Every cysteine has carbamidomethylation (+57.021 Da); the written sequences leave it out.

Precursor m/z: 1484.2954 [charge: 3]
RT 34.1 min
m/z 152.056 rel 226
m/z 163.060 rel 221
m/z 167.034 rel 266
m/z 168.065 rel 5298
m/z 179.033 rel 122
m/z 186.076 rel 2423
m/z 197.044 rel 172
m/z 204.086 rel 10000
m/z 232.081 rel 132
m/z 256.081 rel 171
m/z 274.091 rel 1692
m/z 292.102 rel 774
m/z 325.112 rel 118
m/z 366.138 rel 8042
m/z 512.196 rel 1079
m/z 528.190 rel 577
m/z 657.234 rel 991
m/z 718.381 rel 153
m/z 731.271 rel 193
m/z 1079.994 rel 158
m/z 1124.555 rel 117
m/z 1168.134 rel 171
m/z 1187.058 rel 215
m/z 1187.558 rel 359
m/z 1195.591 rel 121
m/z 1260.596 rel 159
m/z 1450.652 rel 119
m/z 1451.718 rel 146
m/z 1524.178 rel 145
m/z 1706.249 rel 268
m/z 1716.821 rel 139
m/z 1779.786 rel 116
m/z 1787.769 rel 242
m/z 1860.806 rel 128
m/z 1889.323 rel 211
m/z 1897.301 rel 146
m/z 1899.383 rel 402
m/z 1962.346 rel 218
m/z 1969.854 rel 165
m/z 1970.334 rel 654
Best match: unassigned
Observed mass: 4449.864 Da

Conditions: Digestion was done with trypsin. Ions fragmented via HCD.